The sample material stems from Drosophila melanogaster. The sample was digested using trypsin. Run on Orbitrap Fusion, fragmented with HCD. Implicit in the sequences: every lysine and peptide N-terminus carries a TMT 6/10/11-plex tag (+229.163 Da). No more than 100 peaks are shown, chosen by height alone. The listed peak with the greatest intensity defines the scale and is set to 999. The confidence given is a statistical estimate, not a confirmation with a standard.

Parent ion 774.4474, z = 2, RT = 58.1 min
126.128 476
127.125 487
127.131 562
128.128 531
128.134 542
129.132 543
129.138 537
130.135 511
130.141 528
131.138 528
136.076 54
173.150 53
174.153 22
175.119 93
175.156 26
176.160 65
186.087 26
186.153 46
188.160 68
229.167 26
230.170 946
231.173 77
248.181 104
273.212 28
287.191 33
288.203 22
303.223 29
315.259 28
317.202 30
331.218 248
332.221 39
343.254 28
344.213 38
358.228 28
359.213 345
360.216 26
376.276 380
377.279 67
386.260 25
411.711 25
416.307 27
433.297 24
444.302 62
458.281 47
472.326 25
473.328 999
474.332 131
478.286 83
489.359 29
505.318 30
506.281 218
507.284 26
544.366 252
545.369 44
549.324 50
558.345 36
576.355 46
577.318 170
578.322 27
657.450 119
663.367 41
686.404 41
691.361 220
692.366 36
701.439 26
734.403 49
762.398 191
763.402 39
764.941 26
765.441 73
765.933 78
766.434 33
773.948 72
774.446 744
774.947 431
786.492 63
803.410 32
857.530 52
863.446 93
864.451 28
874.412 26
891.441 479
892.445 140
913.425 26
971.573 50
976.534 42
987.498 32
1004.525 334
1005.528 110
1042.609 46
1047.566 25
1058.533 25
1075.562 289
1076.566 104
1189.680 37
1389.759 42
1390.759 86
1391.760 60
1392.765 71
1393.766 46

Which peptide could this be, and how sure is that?
1) EFANAELAPK - confident, 99%

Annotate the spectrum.
| m/z | ion |
|---|---|
| 376.276 | y1 |
| 473.328 | y2 |
| 544.366 | y3 |
| 657.450 | y4 |
| 786.492 | y5 |
| 857.530 | y6 |
| 971.573 | y7 |
| 1042.609 | y8 |
| 1189.680 | y9 |
| 359.213 | b1 |
| 506.281 | b2 |
| 577.318 | b3 |
| 691.361 | b4 |
| 762.398 | b5 |
| 891.441 | b6 |
| 1004.525 | b7 |
| 1075.562 | b8 |
| 874.412 | b6-NH3 |
| 987.498 | b7-NH3 |
| 1058.533 | b8-NH3 |
| 331.218 | a1 |
| 478.286 | a2 |
| 549.324 | a3 |
| 663.367 | a4 |
| 734.403 | a5 |
| 863.446 | a6 |
| 976.534 | a7 |
| 1047.566 | a8 |
| 765.441 | precursor-H2O^2+ |
| 765.933 | precursor-NH3^2+ |
| 774.446 | precursor^2+ |
| 186.087 | AN internal |
| 230.170 | cleaved tag |
| 126.128 | reporter |
| 127.125 | reporter |
| 127.131 | reporter |
| 128.128 | reporter |
| 128.134 | reporter |
| 129.132 | reporter |
| 129.138 | reporter |
| 130.135 | reporter |
| 130.141 | reporter |
| 131.138 | reporter |
| 231.173 | cleaved tag isotope |
| 332.221 | a1 isotope |
| 360.216 | b1 isotope |
| 377.279 | y1 isotope |
| 474.332 | y2 isotope |
| 507.284 | b2 isotope |
| 545.369 | y3 isotope |
| 578.322 | b3 isotope |
| 692.366 | b4 isotope |
| 763.402 | b5 isotope |
| 766.434 | precursor-NH3^2+ isotope |
| 774.947 | precursor^2+ isotope |
| 864.451 | a6 isotope |
| 892.445 | b6 isotope |
| 1005.528 | b7 isotope |
| 1076.566 | b8 isotope |

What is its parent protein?
Short-chain specific acyl-CoA dehydrogenase, mitochondrial (Dmel\CG4860, Q9VGC2), residues 50 to 59.

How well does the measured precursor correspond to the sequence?
Error +2.7 ppm vs. calculated m/z 774.4453.

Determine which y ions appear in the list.
y1, y2, y3, y4, y5, y6, y7, y8 and y9.

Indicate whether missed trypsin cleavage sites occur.
No, none.